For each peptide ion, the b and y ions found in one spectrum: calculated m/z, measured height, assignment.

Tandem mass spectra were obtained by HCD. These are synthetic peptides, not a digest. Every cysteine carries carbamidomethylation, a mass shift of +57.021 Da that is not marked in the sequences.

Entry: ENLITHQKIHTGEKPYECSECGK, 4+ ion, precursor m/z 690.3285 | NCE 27
147.113 (6) "y1"
244.093 (43) "b2"
357.177 (45) "b3"
364.165 (7) "y3"
470.261 (8) "b4"
539.306 (7) "b9 2+"
561.236 (26) "y14 3+"
565.218 (16) "y9 2+"
598.931 (6) "y15 3+"
607.836 (24) "b10 2+"
641.629 (8) "y16 3+"
684.316 (18) "y17 3+"
722.298 (12) "y12 2+"
730.002 (21) "y18 3+"
740.270 (13) "y6"
763.684 (100) "y19 3+"
772.821 (38) "y13 2+"
801.379 (61) "y20 3+"
815.439 (9) "b14 2+"
839.074 (31) "y21 3+"
841.351 (31) "y14 2+"
869.313 (9) "y7"
871.400 (9) "b22 3+"
877.088 (11) "y22 3+"

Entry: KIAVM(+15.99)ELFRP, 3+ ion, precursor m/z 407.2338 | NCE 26
116.071 (6) "y1"
210.124 (2) "y3 2+"
242.186 (3) "b2"
266.666 (3) "y4 2+"
272.172 (9) "y2"
280.167 (17) "b5 2+"
313.223 (5) "b3"
344.689 (5) "b6 2+"
401.231 (1) "b7 2+"
404.705 (4) "y6 2+"
412.292 (59) "b4"
419.240 (100) "y3"
532.324 (36) "y4"
546.299 (2) "y9 2+"
552.815 (2) "b9 2+"
559.327 (11) "b5"
661.367 (48) "y5"
688.370 (33) "b6"
801.454 (1) "b7"
808.402 (1) "y6"

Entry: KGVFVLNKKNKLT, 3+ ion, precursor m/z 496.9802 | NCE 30
120.066 (41) "y1"
186.124 (5) "b2"
233.150 (14) "y2"
285.192 (9) "b3"
302.195 (5) "y5 2+"
361.245 (5) "y3"
366.242 (9) "y6 2+"
423.264 (8) "y7 2+"
432.261 (14) "b4"
475.287 (9) "y4"
479.806 (9) "y8 2+"
507.827 (4) "b9 2+"
529.340 (12) "y9 2+"
531.329 (37) "b5"
564.848 (20) "b10 2+"
602.874 (31) "y10 2+"
603.382 (43) "y5"
628.896 (25) "b11 2+"
644.413 (14) "b6"
652.408 (16) "y11 2+"
680.919 (100) "y12 2+"
685.438 (25) "b12 2+"
731.477 (9) "y6"
758.456 (4) "b7"
845.520 (14) "y7"
886.551 (5) "b8"
958.604 (8) "y8"
1057.673 (3) "y9"
1128.689 (1) "b10"
1204.741 (1) "y10"

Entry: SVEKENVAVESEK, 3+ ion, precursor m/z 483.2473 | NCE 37
147.113 (52) "y1"
187.108 (49) "b2"
276.155 (25) "y2"
287.148 (1) "b5 2+"
296.153 (2) "y5 2+"
316.150 (17) "b3"
344.169 (4) "b6 2+"
363.187 (100) "y3"
393.703 (1) "b7 2+"
444.245 (6) "b4"
492.230 (79) "y4"
566.796 (9) "y10 2+"
573.288 (28) "b5"
591.298 (90) "y5"
631.317 (3) "y11 2+"
651.315 (1) "b12 2+"
662.336 (94) "y6"
687.331 (63) "b6"
761.404 (11) "y7"
786.399 (15) "b7"
857.436 (3) "b8"
875.447 (12) "y8"
1004.490 (15) "y9"
1132.584 (1) "y10"

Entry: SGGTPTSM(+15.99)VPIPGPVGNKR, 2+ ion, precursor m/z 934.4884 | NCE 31
175.119 (9) "y1"
202.082 (1) "b3"
303.130 (5) "b4"
303.214 (1) "y2"
400.183 (1) "b5"
474.278 (5) "y4"
670.399 (4) "y6"
684.377 (2) "y13 2+"
727.421 (4) "y7"
735.298 (6) "b8"
783.427 (29) "y15 2+"
824.474 (83) "y8"
834.366 (12) "b9"
937.558 (4) "y9"
1034.611 (100) "y10"
1044.503 (6) "b11"
1133.679 (12) "y11"
1280.714 (6) "y12"
1367.746 (2) "y13"

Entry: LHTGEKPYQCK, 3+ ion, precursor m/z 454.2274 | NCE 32
147.113 (12) "y1"
251.150 (100) "b2"
307.143 (38) "y2"
348.163 (51) "y5 2+"
352.198 (8) "b3"
412.210 (10) "y6 2+"
435.202 (15) "y3"
476.731 (1) "y7 2+"
505.242 (16) "y8 2+"
527.769 (1) "b9 2+"
538.262 (8) "b5"
555.766 (60) "y9 2+"
598.265 (34) "y4"
607.785 (3) "b10 2+"
624.296 (9) "y10 2+"
666.357 (2) "b6"
695.318 (98) "y5"
823.413 (9) "y6"
952.456 (2) "y7"
1009.477 (5) "y8"
1110.525 (2) "y9"